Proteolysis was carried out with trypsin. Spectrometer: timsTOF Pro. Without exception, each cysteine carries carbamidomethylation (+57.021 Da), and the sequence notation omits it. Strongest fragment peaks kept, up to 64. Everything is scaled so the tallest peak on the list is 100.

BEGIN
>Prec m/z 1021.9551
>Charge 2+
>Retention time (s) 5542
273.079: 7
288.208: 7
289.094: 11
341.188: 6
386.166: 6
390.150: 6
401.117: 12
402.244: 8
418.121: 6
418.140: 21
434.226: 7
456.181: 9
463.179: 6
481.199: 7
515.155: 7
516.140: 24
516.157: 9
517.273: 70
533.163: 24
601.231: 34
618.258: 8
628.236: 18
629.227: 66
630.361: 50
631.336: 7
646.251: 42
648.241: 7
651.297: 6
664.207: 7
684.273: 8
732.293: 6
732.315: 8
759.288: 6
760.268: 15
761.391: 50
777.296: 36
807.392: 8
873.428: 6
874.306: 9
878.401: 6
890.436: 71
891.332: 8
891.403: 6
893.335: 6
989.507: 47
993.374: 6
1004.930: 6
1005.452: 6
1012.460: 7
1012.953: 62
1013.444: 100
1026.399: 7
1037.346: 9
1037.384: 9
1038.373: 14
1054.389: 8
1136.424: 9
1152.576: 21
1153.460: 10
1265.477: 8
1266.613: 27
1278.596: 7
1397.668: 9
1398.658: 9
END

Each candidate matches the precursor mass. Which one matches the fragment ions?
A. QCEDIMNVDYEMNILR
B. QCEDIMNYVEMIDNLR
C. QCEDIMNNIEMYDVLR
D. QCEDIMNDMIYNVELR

Answer: B (QCEDIMNYVEMIDNLR).

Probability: 0.99
Assigned peaks:
- y2, 288.208
- y3, 402.244
- y4, 517.273
- y5, 630.361
- y6, 761.391
- y7, 890.436
- y8, 989.507
- y9, 1152.576
- y10, 1266.613
- y11, 1397.668
- b2, 289.094
- b3, 418.140
- b4, 533.163
- b5, 646.251
- b6, 777.296
- b7, 891.332
- b8, 1054.389
- b9, 1153.460
- y7-NH3, 873.428
- b3-NH3, 401.117
- b4-H2O, 515.155
- b4-NH3, 516.140
- b5-H2O, 628.236
- b5-NH3, 629.227
- b6-H2O, 759.288
- b6-NH3, 760.268
- b7-NH3, 874.306
- b8-NH3, 1037.384
- b9-NH3, 1136.424
- b10-NH3, 1265.477
- a3, 390.150
- a5, 618.258
- a8, 1026.399
- precursor-H2O++, 1012.953
- precursor-NH3++, 1013.444